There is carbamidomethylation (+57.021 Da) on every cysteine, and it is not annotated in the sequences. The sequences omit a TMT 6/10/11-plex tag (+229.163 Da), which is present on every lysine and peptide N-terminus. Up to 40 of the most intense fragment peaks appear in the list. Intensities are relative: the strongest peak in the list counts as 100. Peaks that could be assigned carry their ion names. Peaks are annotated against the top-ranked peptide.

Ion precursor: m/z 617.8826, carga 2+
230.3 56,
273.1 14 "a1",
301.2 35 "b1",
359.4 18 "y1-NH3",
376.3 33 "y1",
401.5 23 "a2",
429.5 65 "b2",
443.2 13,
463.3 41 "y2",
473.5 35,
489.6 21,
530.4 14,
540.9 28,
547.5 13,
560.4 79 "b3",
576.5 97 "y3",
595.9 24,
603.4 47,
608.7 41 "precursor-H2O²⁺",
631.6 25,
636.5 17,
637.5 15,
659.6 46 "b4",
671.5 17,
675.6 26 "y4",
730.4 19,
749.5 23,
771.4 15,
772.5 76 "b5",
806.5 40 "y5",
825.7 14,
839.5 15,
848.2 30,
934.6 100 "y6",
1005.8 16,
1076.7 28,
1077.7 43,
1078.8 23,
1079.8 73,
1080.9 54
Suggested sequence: AQMVLSK
Conf.: near certain
Modifications: only the fixed ones | Molecular formula: C49[13C]8H101N11[15N]2O14S | Bond coverage: 6 of 6 | Observed mass: 1233.751 Da

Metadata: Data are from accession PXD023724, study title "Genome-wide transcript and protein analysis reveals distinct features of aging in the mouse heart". Species: Mus musculus. The sample: strain: Diversity Outbred; material: heart; mixed in run: 10 mice of ages 6, 12 and 18 months, both sexes. Enzyme used for proteolysis: trypsin. Precursors were fragmented using CID; instrument: Orbitrap Fusion. Fragments were measured at unit resolution, so match them within 0.5 m/z.